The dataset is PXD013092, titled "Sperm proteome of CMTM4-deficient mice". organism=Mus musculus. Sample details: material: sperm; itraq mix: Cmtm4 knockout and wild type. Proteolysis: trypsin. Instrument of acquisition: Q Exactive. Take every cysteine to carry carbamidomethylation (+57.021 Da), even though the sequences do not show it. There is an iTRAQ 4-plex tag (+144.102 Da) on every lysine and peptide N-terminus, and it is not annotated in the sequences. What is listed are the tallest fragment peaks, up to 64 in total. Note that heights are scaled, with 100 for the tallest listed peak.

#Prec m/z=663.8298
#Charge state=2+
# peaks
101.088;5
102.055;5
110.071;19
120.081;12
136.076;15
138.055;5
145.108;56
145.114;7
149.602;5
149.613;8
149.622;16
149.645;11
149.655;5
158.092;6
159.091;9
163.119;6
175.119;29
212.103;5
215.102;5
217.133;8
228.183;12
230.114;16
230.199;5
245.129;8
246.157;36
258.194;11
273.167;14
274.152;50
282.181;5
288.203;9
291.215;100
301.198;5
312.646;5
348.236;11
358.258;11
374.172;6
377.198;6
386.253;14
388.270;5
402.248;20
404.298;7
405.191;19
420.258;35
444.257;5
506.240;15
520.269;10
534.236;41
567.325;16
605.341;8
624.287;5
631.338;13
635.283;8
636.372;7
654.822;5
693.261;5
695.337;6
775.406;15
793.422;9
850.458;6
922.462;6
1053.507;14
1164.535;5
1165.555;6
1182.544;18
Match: EMEEPFEK (high)
Modifications: only the fixed ones
Share of listed intensity explained: 55%
Organism: Mus musculus
Residues the ladder does not order: E4-P5
Ion assignments: y1 291.22; whole tag 145.11; b1 274.15; b3 534.24; a1 246.16; y2 420.26; y2-H2O 402.25; b2 405.19; y3 567.33; a3 506.24; y5-H2O 775.41; y7 1053.51; imm. F 120.08; y5 793.42; internal-PF 245.13; internal-PF-CO 217.13; a2 377.20; y6 922.46; internal-EPF 374.17; imm. E 102.06; precursor-H2O^2+ 654.82